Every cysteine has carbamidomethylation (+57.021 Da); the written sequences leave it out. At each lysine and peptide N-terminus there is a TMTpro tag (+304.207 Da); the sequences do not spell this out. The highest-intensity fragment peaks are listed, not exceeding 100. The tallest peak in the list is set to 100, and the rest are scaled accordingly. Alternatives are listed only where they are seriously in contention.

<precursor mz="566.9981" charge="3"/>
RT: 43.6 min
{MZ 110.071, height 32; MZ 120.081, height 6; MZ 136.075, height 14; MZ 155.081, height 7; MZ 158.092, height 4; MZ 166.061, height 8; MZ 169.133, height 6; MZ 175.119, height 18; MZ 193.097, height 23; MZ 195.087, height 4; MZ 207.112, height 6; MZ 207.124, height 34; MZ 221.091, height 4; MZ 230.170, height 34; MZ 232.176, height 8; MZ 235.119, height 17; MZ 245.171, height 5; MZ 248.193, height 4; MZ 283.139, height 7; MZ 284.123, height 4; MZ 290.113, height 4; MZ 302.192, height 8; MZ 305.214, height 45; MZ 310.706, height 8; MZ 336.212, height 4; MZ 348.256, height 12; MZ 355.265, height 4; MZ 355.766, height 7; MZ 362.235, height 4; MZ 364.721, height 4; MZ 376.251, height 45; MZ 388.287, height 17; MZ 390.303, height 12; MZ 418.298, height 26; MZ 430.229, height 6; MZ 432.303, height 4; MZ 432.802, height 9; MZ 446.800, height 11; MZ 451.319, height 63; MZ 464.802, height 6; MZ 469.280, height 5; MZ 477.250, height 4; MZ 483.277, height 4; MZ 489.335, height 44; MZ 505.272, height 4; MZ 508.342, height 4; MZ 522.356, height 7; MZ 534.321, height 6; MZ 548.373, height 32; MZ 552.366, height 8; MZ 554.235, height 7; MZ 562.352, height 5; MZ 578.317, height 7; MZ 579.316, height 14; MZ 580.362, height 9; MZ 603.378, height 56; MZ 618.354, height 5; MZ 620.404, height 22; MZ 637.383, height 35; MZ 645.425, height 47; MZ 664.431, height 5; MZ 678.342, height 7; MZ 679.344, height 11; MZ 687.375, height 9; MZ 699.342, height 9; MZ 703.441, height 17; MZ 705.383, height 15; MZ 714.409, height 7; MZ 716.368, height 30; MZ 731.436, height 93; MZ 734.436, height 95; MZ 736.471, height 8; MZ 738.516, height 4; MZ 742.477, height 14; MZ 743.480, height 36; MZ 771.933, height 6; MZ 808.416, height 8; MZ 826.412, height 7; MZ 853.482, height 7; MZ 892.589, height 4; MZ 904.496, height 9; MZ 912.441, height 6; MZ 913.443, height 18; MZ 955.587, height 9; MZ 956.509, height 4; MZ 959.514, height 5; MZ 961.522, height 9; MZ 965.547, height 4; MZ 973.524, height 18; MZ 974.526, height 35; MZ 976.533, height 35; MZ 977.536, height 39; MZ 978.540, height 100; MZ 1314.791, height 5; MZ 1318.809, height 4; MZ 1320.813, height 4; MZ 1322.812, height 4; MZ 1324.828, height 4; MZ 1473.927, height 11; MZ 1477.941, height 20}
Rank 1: ALNQPHPGEK, high, 99%
Intensity explained: 36%
Backbone bonds with an ion: 8 of 9
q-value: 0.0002
Species: Mus musculus
Precursor neutral mass: 1697.972 Da
Residues whose order the peaks leave open: P5-H6
Fragment assignments:
451.319 → y1
580.362 → y2
637.383 → y3
734.436 → y4
376.251 → b1
489.335 → b2
603.378 → b3
731.436 → b4
965.547 → b6
483.277 → b6(2+)
562.352 → y2-18
853.482 → y5-18
714.409 → b4-17
348.256 → a1
703.441 → a4
284.123 → int. PGE
110.071 → imm H
305.214 → tag ion

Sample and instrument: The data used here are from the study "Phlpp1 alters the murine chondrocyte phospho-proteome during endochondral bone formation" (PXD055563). Species sampled: Mus musculus. Proteolytic enzyme: trypsin. MS instrument: Orbitrap Fusion Lumos.